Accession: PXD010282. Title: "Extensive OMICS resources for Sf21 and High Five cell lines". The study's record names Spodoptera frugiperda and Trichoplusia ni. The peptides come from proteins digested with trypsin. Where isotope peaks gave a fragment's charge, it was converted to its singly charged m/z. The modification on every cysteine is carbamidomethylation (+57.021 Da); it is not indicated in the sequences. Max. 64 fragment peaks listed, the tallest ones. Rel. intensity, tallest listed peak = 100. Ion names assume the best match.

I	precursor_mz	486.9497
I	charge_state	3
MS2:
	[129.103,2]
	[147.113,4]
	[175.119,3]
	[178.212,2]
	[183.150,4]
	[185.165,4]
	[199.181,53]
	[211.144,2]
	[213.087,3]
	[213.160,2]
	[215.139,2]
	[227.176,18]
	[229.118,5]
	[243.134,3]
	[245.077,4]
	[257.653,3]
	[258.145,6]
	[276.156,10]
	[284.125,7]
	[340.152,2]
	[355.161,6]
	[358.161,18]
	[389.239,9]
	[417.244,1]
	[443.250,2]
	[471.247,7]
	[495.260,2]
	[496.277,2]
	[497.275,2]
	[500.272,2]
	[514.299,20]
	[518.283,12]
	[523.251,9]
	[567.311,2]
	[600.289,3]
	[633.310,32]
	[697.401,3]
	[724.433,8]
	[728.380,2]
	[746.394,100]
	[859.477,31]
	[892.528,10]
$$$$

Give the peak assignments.
y(1) 175.119, a(2) 185.165, b(2) 213.160, y(4)^2+ 257.653, y(3) 417.244, b(5) 496.277, y(4)-17 497.275, y(4) 514.299, b(6) 567.311, y(6) 724.433, y(8) 892.528

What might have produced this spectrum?
VLPDAAPAPLPIER
Confidence in the match: near certain